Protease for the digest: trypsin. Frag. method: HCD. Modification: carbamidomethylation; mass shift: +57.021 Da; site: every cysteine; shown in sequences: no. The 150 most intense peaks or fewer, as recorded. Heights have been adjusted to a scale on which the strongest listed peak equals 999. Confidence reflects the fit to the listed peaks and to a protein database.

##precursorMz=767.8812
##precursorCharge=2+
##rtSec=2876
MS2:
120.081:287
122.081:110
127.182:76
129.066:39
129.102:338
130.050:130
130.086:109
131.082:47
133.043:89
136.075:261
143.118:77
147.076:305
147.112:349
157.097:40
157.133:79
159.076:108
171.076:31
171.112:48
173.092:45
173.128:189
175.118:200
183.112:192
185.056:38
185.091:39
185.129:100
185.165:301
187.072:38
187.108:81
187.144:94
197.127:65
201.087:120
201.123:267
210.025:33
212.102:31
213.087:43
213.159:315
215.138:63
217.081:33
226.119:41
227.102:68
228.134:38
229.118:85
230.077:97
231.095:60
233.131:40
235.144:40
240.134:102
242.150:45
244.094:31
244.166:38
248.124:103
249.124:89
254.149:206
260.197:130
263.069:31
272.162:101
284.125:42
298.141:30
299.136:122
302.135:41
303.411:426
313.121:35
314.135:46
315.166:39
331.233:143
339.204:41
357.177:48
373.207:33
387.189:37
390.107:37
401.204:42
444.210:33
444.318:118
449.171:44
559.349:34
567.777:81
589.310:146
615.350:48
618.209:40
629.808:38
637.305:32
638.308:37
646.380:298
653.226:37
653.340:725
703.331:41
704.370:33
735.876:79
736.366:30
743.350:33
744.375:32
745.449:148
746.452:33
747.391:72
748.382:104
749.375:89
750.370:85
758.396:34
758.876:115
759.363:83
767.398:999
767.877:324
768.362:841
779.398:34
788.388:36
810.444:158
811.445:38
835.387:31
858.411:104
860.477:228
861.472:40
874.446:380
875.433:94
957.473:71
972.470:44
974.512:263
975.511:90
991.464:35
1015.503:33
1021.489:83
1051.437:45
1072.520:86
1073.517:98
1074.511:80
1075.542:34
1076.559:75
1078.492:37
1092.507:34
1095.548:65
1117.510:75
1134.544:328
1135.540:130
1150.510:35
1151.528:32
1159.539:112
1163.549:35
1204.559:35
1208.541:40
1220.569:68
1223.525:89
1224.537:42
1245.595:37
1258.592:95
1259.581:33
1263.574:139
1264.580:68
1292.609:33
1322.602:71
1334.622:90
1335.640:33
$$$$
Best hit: LSAECNDVSDIAIK
Match probability: 90%
Other candidates: none
Modified residues: only the fixed ones; Matched intensity: 32%; Stretches of unproven order: L1-S2
Assigned peaks:
- y1, 147.112
- y1-H2O, 129.102
- y10, 1134.544
- parent²⁺, 767.877
- y6, 646.380
- b2, 201.123
- y9, 974.512
- y8, 860.477
- b3-H2O, 254.149
- b2-H2O, 183.112
- a2, 173.128
- y7, 745.449
- y3, 331.233
- y11, 1263.574
- y10 13C, 1135.540
- y2, 260.197
- y4, 444.318
- parent-H2O²⁺, 758.876
- y1-NH3, 130.086
- b3, 272.162
- y9 13C, 975.511
- y12, 1334.622
- Imm-C(cam), 133.043
- parent-NH3²⁺, 759.363
- y10²⁺, 567.777
- y10-NH3, 1117.510
- y9-NH3, 957.473
- y11 13C, 1264.580
- int(DVS-H2O), 284.125
- b4, 401.204
- int(DVS), 302.135
- a3, 244.166
- int(CND), 390.107
- y11-H2O, 1245.595
- int(SDIA), 387.189
- y5, 559.349
- y7 13C, 746.452
- a4, 373.207